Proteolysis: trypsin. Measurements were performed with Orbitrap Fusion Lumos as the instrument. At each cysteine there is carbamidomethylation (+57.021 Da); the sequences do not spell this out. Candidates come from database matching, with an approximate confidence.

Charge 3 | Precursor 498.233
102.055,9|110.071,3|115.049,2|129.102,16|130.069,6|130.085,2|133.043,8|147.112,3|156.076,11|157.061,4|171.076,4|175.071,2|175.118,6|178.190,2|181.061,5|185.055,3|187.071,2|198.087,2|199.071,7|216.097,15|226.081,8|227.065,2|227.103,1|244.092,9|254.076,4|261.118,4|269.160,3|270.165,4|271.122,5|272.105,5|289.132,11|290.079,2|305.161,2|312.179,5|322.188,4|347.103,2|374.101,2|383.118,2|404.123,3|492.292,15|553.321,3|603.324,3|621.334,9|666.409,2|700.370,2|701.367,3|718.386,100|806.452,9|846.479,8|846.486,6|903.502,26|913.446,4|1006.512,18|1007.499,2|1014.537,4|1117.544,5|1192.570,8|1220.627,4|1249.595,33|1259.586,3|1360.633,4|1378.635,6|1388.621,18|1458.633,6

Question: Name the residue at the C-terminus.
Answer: R = arginine.

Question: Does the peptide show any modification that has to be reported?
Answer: Nope.

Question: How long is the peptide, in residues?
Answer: It contains 13 residues.

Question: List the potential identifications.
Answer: NEGGECKPEGLFR [99%]

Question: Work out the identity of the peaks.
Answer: 718.386 (y6), 1249.595 (y11), 1006.512 (y8), 492.292 (y4), 216.097 (a2), 289.132 (internal CK), 244.092 (b2), 102.055 (immonium E), 621.334 (y5), 1192.570 (y10), 226.081 (b2-H2O), 133.043 (immonium C(cam)), 846.486 (y7), 175.118 (y1), 1378.635 (y12), 1117.544 (y9-H2O), 1360.633 (y12-H2O), 322.188 (y2), 404.123 (internal GGEC), 603.324 (y5-H2O), 290.079 (internal EC), 115.049 (internal GG), 227.065 (b2-NH3), 305.161 (y2-NH3), 187.071 (internal EG), 700.370 (y6-H2O), 347.103 (internal GEC), 227.103 (internal PE)

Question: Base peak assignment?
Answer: The signal at m/z 718.386 corresponds to y6, namely the last 6 residues (PEGLFR), charge 1+.

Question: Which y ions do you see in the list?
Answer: y1, y2, y4, y5, y6, y7, y8, y10, y11 and y12.

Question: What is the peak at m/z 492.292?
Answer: Ion y4 is the peak at m/z 492.292: the last 4 residues (GLFR), charge 1+.